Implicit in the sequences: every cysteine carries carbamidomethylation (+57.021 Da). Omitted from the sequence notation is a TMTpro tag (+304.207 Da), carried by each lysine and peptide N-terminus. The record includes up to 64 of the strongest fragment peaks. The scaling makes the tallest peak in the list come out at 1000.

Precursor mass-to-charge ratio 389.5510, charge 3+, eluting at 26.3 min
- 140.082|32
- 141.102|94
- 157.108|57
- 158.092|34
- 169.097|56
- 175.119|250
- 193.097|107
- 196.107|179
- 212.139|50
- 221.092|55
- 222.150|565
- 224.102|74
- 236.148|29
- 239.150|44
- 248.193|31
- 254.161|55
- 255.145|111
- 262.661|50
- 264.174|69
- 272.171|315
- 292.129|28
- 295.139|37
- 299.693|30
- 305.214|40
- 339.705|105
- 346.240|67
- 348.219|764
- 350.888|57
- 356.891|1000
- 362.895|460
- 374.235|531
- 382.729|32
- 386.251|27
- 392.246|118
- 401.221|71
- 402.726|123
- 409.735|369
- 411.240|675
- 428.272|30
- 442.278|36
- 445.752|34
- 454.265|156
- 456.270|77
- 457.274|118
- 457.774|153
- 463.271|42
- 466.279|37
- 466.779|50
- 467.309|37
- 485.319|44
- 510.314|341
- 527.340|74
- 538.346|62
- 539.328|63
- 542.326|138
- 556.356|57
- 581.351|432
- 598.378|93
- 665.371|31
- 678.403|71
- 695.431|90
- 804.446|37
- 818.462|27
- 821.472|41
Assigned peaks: y1 (175.119), y2 (272.171), y3 (428.272), y4 (527.340), y4^2 (264.174), y5 (598.378), y5^2 (299.693), y6 (695.431), y6^2 (348.219), y1-H2O (157.108), y1-NH3 (158.092), y2-H2O (254.161), y2-NH3 (255.145), y4-NH3 (510.314), y5-NH3 (581.351), y6-NH3 (678.403), y6-NH3^2 (339.705), b3-H3PO4 (542.326), parent-H3PO4^3 (356.891), int PA-CO (141.102), int PA (169.097), tag ion (305.214)
Rank 1: S(ph)PAVRPR
Match probability: 99%
Mods: phosphorylation on S1
Intensity explained: 46%
Bond coverage: 6 of 6
From protein: Microtubule-associated serine/threonine-protein kinase 1 (MAST1, Q9Y2H9)
Location: 152-158
Organism: Homo sapiens
Residues whose order the peaks leave open: none

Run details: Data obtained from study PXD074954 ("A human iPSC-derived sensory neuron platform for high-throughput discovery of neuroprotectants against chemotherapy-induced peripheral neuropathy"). The sample under study is from Homo sapiens. The sample: run type: fraction series; extract: Fe-NTA phosphopeptide enrichment; fraction: 23. Digest: trypsin. The mass spectrometer used was Orbitrap Ascend, with HCD as the fragmentation method.